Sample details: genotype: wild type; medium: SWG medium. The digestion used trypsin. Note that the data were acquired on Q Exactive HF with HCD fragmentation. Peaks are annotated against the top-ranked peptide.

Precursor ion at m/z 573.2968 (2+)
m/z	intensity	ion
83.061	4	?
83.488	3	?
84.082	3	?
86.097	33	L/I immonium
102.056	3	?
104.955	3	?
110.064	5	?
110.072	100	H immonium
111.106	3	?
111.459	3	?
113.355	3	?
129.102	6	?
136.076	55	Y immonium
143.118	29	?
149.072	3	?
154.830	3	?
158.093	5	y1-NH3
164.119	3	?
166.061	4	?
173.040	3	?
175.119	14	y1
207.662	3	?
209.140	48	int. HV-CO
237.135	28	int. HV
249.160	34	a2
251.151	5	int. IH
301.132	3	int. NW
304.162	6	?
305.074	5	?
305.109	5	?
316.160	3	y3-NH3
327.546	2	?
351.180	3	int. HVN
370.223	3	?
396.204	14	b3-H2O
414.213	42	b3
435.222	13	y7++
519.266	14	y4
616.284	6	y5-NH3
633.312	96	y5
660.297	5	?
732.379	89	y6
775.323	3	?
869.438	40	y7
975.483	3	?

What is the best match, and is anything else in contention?
YIHVNWTGR (high)